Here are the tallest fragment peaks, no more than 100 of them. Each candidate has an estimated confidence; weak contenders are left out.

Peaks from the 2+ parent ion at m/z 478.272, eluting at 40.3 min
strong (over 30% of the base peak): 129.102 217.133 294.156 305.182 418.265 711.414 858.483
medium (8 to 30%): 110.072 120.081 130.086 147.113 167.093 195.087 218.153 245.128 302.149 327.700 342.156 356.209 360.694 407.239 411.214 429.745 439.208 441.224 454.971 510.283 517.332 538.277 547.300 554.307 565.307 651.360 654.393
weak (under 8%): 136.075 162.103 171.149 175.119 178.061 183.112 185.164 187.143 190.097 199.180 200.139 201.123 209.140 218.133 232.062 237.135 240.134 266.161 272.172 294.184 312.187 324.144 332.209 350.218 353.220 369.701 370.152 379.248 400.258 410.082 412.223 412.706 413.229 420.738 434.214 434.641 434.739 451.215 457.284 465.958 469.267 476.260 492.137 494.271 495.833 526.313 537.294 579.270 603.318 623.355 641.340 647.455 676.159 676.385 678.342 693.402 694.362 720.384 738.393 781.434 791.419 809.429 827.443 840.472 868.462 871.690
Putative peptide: PFGHVISAK - 99%
Modified residues: none
Formula: C45H70N12O11
Theoretical neutral mass: 954.5287 Da
Intensity explained: 82%
Bond coverage: 8 of 8
From protein: CUGBP Elav-like family member 3 (CELF3, Q5SZQ8)
Position in protein: 402-410
Taxon: Homo sapiens
Neutral mass: 954.529 Da
Fragment matches: 110.072 [imm. H], 120.081 [imm. F], 129.102 [y1-H2O], 130.086 [y1-NH3], 147.113 [y1], 167.093 [int GH-CO], 195.087 [int GH], 200.139 [y2-H2O], 201.123 [y2-NH3], 209.140 [int HV-CO], 217.133 [a2], 237.135 [int HV], 245.128 [b2], 294.156 [int GHV], 302.149 [b3], 305.182 [y3], 327.700 [y6 2+], 342.156 [int FGH], 350.218 [int HVI], 356.209 [y7 2+], 360.694 [b7-H2O 2+], 369.701 [b7 2+], 400.258 [y4-H2O], 407.239 [int GHVI], 411.214 [a4], 418.265 [y4], 420.738 [y8-H2O 2+], 429.745 [y8 2+], 439.208 [b4], 441.224 [int FGHV], 469.267 [parent-H2O 2+], 510.283 [a5], 517.332 [y5], 538.277 [b5], 651.360 [b6], 654.393 [y6], 693.402 [y7-H2O], 711.414 [y7], 720.384 [b7-H2O], 738.393 [b7], 781.434 [a8], 791.419 [b8-H2O], 809.429 [b8], 840.472 [y8-H2O], 858.483 [y8]

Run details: Taxonomy: Homo sapiens. Fragmentation by HCD.